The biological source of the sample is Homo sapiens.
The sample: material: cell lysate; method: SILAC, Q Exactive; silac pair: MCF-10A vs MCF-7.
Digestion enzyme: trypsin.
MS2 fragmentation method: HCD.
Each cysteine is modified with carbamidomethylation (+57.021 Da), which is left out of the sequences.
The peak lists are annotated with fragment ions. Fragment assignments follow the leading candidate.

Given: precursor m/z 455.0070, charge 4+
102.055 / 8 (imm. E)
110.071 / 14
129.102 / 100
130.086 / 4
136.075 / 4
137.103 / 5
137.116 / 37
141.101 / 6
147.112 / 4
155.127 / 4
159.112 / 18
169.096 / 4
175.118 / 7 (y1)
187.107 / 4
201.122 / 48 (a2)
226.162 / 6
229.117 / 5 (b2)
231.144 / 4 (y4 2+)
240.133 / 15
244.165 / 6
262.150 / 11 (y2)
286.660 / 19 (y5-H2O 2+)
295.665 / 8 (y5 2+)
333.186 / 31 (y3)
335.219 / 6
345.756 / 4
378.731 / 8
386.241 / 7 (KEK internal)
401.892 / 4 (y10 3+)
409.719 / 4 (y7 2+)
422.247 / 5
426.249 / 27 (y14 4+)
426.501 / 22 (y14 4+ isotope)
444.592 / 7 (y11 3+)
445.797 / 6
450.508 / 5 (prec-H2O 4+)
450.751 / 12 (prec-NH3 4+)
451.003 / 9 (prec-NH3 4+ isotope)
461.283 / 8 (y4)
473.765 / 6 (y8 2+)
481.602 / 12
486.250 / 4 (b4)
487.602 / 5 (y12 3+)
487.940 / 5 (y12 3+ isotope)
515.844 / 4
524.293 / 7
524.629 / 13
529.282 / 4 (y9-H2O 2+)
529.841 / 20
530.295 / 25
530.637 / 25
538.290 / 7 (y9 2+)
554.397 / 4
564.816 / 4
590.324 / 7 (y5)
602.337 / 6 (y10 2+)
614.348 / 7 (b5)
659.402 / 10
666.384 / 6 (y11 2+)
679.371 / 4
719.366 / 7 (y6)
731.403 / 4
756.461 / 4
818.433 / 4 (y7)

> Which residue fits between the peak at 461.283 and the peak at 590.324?
With a residue mass of 129.043, glutamate (E) matches the gap of 129.041.

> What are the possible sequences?
DLKEKKEKVEEKASR, near certain, 99%